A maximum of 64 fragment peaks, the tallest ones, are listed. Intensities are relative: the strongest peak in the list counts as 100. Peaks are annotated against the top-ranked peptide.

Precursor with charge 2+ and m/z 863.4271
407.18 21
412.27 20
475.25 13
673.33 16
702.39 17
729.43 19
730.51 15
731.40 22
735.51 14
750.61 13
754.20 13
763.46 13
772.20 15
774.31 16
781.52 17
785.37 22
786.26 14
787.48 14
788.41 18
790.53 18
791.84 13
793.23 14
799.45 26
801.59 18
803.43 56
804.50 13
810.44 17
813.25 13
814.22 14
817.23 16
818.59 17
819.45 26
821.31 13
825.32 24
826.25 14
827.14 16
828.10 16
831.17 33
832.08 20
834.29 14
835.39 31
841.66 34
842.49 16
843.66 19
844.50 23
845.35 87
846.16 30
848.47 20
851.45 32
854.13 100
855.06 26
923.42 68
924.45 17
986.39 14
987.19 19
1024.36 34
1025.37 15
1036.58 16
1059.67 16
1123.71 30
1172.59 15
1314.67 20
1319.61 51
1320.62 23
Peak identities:
854.13 → precursor-H2O++
923.42 → y9+
803.43 → b7+
1319.61 → b13+
1024.36 → y10+
1320.62 → b13+ isotope
785.37 → b7-H2O+
407.18 → y3+
924.45 → y9+ isotope
702.39 → b6+
1025.37 → y10+ isotope
1172.59 → b12+
804.50 → b7+ isotope
Best match: LKESLMTPGSGAFPYQ (confidence 0.90)
Modifications: none | Calculated mass: 1724.8444 Da | Intensity explained: 31% | Observed mass: 1724.840 Da

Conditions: Experimental condition: run type: standard; material: synthetic tryptic peptide pool. Acquired on Orbitrap Fusion ETD with CID. MS2 resolution: low (0.5 m/z tolerance). Material: synthetic peptides.